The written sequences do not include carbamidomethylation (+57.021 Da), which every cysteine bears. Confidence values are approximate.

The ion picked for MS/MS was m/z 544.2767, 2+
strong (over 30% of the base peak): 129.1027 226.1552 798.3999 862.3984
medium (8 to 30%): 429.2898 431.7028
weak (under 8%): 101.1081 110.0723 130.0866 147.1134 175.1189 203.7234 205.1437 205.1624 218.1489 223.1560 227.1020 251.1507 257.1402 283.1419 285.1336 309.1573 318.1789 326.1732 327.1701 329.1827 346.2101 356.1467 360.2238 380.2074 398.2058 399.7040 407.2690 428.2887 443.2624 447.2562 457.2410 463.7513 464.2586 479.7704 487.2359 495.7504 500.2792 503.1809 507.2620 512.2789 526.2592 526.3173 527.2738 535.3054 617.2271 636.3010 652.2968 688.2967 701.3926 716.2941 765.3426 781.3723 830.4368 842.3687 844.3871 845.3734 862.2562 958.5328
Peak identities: y1 at 147.1134 | y3 at 360.2238 | y4 at 507.2620 | y5 at 636.3010 | y6 at 765.3426 | y7 at 862.3984 | y7^2 at 431.7028 | y8^2 at 495.7504 | b2 at 226.1552 | b7 at 842.3687 | y1-H2O at 129.1027 | y1-NH3 at 130.0866 | y4-CH4SO at 443.2624 | y7-CH4SO at 798.3999 | y7-H2O at 844.3871 | y7-NH3 at 845.3734 | y7-CH4SO^2 at 399.7040 | y8-CH4SO^2 at 463.7513 | y8-NH3^2 at 487.2359 | parent-CH4SO^2 at 512.2789 | int PEE at 356.1467 | int PEEM[Oxidation] at 503.1809 | int PEEM[Oxidation]N at 617.2271 | int PEEM[Oxidation]NV at 716.2941 | Imm-K at 101.1081
Putative peptide: PKPEEM[Oxidation]NVK (confident)
Monoisotopic mass: 1086.5379 Da | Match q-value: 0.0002 | Stretches of unproven order: none

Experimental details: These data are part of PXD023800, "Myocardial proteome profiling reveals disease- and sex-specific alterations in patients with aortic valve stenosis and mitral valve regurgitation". Source organism: Homo sapiens. Sample details: run type: pooled QC; method: Q Exactive HF-X, label-free data-dependent acquisition, unfractionated. Digest: trypsin. Fragment ions were generated by HCD.